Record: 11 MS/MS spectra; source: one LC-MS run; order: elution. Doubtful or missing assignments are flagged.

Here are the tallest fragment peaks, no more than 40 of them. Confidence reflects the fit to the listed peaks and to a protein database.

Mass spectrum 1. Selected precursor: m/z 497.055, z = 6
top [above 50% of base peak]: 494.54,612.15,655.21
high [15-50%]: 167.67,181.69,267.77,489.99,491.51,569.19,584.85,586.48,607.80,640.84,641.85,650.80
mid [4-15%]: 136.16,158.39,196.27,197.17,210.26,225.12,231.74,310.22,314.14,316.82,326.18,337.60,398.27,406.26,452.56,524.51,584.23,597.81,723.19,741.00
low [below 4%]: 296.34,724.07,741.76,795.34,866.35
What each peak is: none made
Top candidate: not identified

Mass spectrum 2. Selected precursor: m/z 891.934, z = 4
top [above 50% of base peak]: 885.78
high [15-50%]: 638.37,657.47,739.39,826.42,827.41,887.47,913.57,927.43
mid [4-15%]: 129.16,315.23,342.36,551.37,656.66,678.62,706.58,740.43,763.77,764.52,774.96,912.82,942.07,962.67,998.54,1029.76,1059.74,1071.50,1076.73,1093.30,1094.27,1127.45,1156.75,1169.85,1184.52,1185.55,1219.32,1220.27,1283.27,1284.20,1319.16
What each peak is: none made
Top candidate: no confident match

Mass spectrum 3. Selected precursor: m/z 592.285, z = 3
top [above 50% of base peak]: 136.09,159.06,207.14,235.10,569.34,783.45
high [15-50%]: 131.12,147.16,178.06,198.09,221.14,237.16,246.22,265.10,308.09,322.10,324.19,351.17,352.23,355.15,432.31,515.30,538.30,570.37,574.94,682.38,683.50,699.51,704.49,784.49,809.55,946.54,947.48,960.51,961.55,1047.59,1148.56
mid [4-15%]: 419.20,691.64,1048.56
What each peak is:
- b2-H2O, 235.10
- y4, 538.30
Top candidate: DHIGTKSAEQGLEM(ox)SR
How sure: 30%
Not ruled out: MGPVGAEADENQTVEVK with an M+1 precursor, 15%

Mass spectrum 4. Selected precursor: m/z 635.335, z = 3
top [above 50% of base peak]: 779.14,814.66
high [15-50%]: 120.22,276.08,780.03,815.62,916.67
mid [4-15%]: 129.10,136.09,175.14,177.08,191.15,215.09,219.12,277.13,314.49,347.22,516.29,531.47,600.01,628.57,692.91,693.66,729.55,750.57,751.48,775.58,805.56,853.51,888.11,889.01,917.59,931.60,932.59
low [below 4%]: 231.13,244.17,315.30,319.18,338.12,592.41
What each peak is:
- immonium F, 120.22
- b2, 129.10
- y1, 175.14
- y2-NH3, 215.09
- b3, 276.08
- a4, 319.18
- b4, 347.22
- y5, 531.47
- y11²⁺, 600.01
- y6, 628.57
- y13²⁺, 692.91
- y14²⁺, 750.57
- y7, 775.58
- y15²⁺, 779.14
- y16-H2O²⁺, 805.56
- y16²⁺, 814.66
- y17²⁺, 888.11
- y18²⁺, 916.67
Top candidate: AGFAGDDAPRAVFPSIVGR with an M+1 precursor
How sure: 90%

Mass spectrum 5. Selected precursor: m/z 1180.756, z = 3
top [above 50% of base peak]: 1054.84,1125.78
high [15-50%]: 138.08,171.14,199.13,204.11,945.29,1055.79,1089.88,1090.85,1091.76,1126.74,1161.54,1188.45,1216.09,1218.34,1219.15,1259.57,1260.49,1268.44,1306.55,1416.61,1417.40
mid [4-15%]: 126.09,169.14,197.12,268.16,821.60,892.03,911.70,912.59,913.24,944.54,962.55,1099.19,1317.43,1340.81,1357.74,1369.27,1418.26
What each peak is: none made
Top candidate: no confident match

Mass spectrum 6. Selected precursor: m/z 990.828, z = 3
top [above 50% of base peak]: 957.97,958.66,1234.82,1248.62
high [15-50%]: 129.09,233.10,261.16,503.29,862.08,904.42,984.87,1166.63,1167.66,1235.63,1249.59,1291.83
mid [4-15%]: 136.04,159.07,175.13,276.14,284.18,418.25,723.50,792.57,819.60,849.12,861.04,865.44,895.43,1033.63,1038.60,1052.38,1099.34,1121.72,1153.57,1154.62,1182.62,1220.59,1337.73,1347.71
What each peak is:
- y1-H2O, 129.09
- a2, 233.10
- b2, 261.16
- y4, 418.25
- b4, 503.29
- b16²⁺, 862.08
- y26³⁺, 904.42
- precursor-H2O³⁺, 984.87
- y20²⁺, 1033.63
- y10 or b9, 1052.38
- y21²⁺, 1099.34
- a11, 1182.62
- y24²⁺, 1234.82
- y12, 1248.62
- y25²⁺, 1291.83
- y13, 1347.71
Top candidate: LFKNPCAMFASGEVKVPVGDSFLDSPSK
How sure: 90%

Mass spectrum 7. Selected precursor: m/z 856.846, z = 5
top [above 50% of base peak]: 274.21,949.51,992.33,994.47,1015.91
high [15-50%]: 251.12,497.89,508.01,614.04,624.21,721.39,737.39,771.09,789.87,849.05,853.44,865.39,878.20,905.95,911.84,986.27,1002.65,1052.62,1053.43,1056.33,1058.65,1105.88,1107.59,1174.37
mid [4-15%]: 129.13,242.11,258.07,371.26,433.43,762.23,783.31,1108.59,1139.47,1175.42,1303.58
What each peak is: none made
Top candidate: none found

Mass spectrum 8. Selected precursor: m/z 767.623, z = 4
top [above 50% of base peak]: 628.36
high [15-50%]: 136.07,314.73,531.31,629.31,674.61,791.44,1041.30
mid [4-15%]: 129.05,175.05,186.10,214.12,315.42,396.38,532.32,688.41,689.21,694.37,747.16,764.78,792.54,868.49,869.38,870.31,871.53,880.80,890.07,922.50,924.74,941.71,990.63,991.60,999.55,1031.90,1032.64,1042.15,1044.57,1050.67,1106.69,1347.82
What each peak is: none made
Top candidate: none found

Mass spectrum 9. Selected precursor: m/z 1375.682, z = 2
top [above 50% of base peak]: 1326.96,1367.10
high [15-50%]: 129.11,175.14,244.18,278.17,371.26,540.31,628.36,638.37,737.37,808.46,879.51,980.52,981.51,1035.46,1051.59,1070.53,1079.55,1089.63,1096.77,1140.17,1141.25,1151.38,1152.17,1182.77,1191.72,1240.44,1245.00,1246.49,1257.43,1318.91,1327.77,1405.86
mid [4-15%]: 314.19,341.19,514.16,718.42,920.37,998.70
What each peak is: none made
Top candidate: no reliable match

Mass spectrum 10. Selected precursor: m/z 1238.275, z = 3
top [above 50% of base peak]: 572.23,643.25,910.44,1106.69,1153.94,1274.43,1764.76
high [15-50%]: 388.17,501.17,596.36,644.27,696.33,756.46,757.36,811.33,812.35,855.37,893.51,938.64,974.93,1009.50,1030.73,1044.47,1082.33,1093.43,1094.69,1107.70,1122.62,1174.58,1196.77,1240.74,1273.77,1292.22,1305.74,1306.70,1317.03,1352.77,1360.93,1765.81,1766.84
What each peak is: none made
Top candidate: no peptide assigned

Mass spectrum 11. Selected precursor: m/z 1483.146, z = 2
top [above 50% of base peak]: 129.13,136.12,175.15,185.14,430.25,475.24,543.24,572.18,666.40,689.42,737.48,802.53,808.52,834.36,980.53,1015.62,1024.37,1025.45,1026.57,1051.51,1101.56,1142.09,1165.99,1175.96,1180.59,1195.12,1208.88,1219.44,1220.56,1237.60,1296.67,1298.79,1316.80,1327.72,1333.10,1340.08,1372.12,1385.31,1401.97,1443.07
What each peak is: none made
Top candidate: no peptide assigned

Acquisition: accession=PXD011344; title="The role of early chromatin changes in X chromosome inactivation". Taxon: Mus musculus. Sample details: strain: TX1072 female embryonic stem cell line or derived clone; material: embryonic stem cell nuclear extract; extract: anti-FLAG immunoprecipitation, on-bead digest. Digestion: trypsin. Mass spectrometer Orbitrap Fusion, fragmentation HCD. Fragment tolerance: 0.5 m/z.